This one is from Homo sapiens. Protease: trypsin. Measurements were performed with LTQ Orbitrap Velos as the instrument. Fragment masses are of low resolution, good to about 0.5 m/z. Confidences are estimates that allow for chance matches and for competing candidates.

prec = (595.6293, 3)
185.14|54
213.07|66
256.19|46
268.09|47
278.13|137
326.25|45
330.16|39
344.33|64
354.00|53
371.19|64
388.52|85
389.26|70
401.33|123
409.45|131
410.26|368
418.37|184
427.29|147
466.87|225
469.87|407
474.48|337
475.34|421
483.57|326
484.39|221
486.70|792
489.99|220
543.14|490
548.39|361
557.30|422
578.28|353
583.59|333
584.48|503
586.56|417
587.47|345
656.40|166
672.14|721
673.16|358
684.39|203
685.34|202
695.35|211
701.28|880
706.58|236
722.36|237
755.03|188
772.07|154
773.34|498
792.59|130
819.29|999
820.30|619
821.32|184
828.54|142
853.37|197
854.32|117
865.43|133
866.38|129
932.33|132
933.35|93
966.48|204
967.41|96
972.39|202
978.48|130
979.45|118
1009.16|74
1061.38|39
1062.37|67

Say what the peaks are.
* 185.14 = y1
* 256.19 = y2
* 672.14 = y5
* 819.29 = y6
* 410.26 = y6^2
* 932.33 = y7
* 466.87 = y7^2
* 1061.38 = y8
* 268.09 = b2
* 853.37 = b7
* 427.29 = b7^2
* 966.48 = b8
* 483.57 = b8^2
* 578.28 = b5-H2O
* 418.37 = b7-H2O^2
* 548.39 = b9-H2O^2
* 557.30 = y4 or b9^2
* 673.16 = y5 isotope
* 820.30 = y6 isotope
* 854.32 = b7 isotope
* 933.35 = y7 isotope
* 967.41 = b8 isotope

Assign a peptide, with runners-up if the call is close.
MK(+8.01)LNTQEIFDDWAR(+10.01), confident, 99%

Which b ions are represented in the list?
b2, b7 and b8.

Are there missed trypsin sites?
No.

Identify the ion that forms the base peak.
m/z 819.29 is labelled y6, which refers to the last 6 residues (FDDWAR), charge 1+.